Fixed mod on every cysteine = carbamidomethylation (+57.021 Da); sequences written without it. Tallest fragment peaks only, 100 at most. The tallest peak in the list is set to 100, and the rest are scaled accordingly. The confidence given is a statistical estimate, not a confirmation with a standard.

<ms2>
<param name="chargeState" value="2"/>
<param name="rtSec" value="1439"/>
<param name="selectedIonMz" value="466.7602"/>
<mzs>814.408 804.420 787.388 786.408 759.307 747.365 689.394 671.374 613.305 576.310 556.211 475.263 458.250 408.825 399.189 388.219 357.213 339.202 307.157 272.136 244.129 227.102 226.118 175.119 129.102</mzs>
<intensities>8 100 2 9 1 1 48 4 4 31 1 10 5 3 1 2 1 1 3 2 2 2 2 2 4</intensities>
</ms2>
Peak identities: 175.119 (y1 +R), 475.263 (y4 +SVN), 576.310 (y5 +T), 689.394 (y6 +L), 804.420 (y7 +D), 244.129 (b2 +KD), 357.213 (b3 +L), 272.136 (y2-NH3), 786.408 (y7-H2O), 787.388 (y7-NH3), 226.118 (b2-H2O), 227.102 (b2-NH3), 339.202 (b3-H2O), 458.250 (p-NH3²⁺)
Likeliest peptide: KDLTSVNR (confidence 99%)
Theoretical neutral mass: 931.5087 Da; Intensity explained: 87%; Bonds covered: 5 of 7; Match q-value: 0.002; Protein match: Spectrin beta chain, erythrocytic (SPTB, P11277); Measured neutral mass: 931.506 Da; Peptide ends: one end was not made by the enzyme

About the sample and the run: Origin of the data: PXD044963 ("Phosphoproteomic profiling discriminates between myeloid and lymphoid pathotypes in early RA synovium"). Sample: Homo sapiens. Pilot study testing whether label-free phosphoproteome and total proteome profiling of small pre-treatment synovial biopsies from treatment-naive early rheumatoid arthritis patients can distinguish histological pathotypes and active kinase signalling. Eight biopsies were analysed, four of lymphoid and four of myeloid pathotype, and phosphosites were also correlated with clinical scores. Experimental condition: material: synovial tissue biopsy; clinical group: rheumatoid arthritis, myeloid pathotype; treatment: none (treatment-naive); extract: total proteome. Digested with trypsin. The instrument was Q Exactive.